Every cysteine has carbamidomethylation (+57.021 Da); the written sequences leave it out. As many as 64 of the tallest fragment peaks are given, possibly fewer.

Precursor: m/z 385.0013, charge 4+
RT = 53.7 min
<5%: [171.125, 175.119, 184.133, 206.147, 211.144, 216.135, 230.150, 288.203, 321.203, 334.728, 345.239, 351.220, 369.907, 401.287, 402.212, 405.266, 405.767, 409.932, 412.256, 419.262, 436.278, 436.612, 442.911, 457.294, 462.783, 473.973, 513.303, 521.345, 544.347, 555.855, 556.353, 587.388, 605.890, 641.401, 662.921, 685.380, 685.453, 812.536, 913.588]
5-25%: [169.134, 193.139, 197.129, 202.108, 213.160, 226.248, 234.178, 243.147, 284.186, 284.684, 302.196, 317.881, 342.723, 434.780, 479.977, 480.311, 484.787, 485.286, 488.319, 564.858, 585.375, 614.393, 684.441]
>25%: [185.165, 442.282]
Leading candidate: VLPVSKTKPVSLIR
Reliability: almost certain
Mods: none
Calculated monoisotopic mass: 1535.9763 Da
Precursor mass error: -0.1 ppm
Intensity explained: 62%
Measured neutral mass: 1535.976 Da
Peak assignments:
169.134 internal PV-CO
175.119 y1
185.165 a2
197.129 internal PV
211.144 internal LP
213.160 b2
216.135 internal SK
230.150 internal KT
288.203 y2
342.723 y6++
401.287 y3
409.932 y11+++
412.256 internal PVSK
442.282 y12+++
457.294 y8++
479.977 y13+++
480.311 y13+++ isotope
488.319 y4
513.303 internal PVSKT
521.345 y9++
555.855 y10-H2O++
556.353 y10-H2O++ isotope
564.858 y10++
587.388 y5
614.393 y11++
641.401 internal PVSKTK
662.921 y12++
684.441 y6
812.536 y7
913.588 y8

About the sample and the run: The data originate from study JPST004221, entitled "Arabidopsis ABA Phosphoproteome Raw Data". The sample was obtained from Arabidopsis thaliana. Conditions of this sample: strain: Col-0; genotype: wild type; material: shoot; treatment: abscisic acid (ABA); dose: 50 µM; time: 90 min; extract: phosphopeptide enrichment (HAMMOC). The protease used was trypsin. Instrument: Q Exactive (fragmentation by HCD).